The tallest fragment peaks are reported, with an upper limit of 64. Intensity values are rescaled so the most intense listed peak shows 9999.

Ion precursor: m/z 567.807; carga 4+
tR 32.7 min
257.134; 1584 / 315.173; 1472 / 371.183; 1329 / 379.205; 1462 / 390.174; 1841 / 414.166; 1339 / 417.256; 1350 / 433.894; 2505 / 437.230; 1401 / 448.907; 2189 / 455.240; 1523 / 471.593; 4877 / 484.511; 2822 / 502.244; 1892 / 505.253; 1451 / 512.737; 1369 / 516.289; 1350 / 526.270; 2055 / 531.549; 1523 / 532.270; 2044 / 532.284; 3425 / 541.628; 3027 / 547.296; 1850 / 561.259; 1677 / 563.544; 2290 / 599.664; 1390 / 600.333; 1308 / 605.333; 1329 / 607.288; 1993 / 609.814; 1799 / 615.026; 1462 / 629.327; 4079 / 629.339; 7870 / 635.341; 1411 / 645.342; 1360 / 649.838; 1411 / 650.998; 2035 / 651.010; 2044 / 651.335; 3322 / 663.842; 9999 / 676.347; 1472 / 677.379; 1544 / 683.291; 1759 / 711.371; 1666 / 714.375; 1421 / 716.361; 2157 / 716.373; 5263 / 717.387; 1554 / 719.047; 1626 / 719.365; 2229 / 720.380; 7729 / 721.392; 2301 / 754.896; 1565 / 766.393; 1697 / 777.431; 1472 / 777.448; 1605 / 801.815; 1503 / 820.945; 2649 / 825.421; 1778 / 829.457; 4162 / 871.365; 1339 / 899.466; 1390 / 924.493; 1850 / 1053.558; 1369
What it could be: {"LGFHAGLEVHHQIISPDNRK": 0.99}
PTMs: none; Intensity explained: 45%; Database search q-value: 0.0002; Protein: Glutamyl-tRNA(Gln) amidotransferase subunit E (gatE, A0ABY6HRA0); Residues: 12-31; Organism: Candidatus Lokiarchaeum; Measured neutral mass: 2267.199 Da
What each peak is:
257.134; 1584 ? / 315.173; 1472 y5(2+) / 371.183; 1329 ? / 379.205; 1462 ? / 390.174; 1841 ? / 414.166; 1339 int SPDN / 417.256; 1350 y3 / 433.894; 2505 ? / 437.230; 1401 b4-18 / 448.907; 2189 y11(3+) / 455.240; 1523 b4 / 471.593; 4877 ? / 484.511; 2822 ? / 502.244; 1892 ? / 505.253; 1451 ? / 512.737; 1369 ? / 516.289; 1350 ? / 526.270; 2055 b5 / 531.549; 1523 ? / 532.270; 2044 ? / 532.284; 3425 y4 / 541.628; 3027 ? / 547.296; 1850 b15(3+) / 561.259; 1677 ? / 563.544; 2290 prec-17(4+) / 599.664; 1390 ? / 600.333; 1308 ? / 605.333; 1329 y16(3+) / 607.288; 1993 ? / 609.814; 1799 ? / 615.026; 1462 ? / 629.327; 4079 ? / 629.339; 7870 y5 / 635.341; 1411 ? / 645.342; 1360 ? / 649.838; 1411 ? / 650.998; 2035 ? / 651.010; 2044 y17(3+) / 651.335; 3322 ? / 663.842; 9999 b12(2+) / 676.347; 1472 ? / 677.379; 1544 ? / 683.291; 1759 ? / 711.371; 1666 b13-18(2+) / 714.375; 1421 ? / 716.361; 2157 ? / 716.373; 5263 y6 / 717.387; 1554 ? / 719.047; 1626 y19(3+) / 719.365; 2229 ? / 720.380; 7729 b13(2+) / 721.392; 2301 ? / 754.896; 1565 ? / 766.393; 1697 ? / 777.431; 1472 ? / 777.448; 1605 ? / 801.815; 1503 ? / 820.945; 2649 ? / 825.421; 1778 b8 / 829.457; 4162 y7 / 871.365; 1339 ? / 899.466; 1390 ? / 924.493; 1850 b9 / 1053.558; 1369 y9-17

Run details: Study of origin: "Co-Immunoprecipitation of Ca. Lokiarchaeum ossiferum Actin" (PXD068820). Sample organism: Candidatus Lokiarchaeum ossiferum. Peptides were generated by digestion with trypsin. Acquisition was done on timsTOF HT.